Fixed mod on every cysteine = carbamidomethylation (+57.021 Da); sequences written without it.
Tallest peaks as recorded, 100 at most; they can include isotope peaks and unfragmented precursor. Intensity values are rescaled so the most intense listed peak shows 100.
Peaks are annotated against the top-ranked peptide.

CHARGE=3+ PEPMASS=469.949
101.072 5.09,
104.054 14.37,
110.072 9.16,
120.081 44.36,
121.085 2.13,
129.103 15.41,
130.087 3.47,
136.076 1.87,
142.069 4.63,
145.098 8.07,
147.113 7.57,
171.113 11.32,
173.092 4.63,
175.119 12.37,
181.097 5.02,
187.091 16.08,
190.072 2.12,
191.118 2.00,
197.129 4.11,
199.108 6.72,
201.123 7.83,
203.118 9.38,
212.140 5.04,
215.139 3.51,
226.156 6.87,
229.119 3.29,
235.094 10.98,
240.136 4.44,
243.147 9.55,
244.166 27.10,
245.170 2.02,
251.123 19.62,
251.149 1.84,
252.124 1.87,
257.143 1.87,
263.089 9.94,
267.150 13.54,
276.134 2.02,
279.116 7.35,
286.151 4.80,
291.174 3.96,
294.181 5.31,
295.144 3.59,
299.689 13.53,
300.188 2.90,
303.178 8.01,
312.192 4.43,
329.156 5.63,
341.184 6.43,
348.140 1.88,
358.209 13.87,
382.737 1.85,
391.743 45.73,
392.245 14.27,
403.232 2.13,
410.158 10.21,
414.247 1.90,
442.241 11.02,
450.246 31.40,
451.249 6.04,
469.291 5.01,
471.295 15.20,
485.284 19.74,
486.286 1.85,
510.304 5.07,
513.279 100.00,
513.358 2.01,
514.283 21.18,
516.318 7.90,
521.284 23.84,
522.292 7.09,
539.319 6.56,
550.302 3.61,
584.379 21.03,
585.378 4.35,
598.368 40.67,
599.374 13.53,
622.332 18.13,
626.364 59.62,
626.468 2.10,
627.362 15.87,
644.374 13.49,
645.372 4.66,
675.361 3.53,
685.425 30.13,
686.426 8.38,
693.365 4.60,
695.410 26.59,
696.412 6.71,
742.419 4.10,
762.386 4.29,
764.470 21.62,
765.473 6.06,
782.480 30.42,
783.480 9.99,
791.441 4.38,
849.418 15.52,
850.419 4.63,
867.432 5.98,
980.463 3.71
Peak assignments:
147.113: y_1
244.166: y_2
358.209: y_3
584.379: y_5
685.425: y_6
782.480: y_7
391.743: y_7²⁺
329.156: b_3
442.241: b_4
513.279: b_5
257.143: b_5²⁺
626.364: b_6
129.103: y_1-H2O
130.087: y_1-NH3
226.156: y_2-H2O
341.184: y_3-NH3
764.470: y_7-H2O
382.737: y_7-H2O²⁺
414.247: a_4
485.284: a_5
598.368: a_6
294.181: int(LPT-H2O)
312.192: int(LPT)
539.319: int(PTLLN)
245.170: y_2 iso1
392.245: y_7²⁺ iso1
486.286: a_5 iso1
514.283: b_5 iso1
585.378: y_5 iso1
599.374: a_6 iso1
627.362: b_6 iso1
686.426: y_6 iso1
765.473: y_7-H2O iso1
783.480: y_7 iso1
Putative peptide: GRDLALPTLLNPK
Certainty: 99%
PTMs: none
Matched intensity: 52%
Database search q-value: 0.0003
Precursor neutral mass: 1406.825 Da
Likely co-fragmented peptide: MMFMSSATAFQR/3 at m/z 469.88, with y_1 175.119, b_2 263.089, y_2 303.178, b_3 410.158, y_3 450.246, y_4 521.284, y_5 622.332, y_6 693.365, y_8 867.432

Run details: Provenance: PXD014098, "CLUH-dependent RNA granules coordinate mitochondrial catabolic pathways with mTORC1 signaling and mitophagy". Organism: Mus musculus. Sample details: material: primary hepatocytes; genotype: liver-specific Cluh knockout. Protein cleavage by trypsin. Fragmentation by HCD; spectra measured on Q Exactive.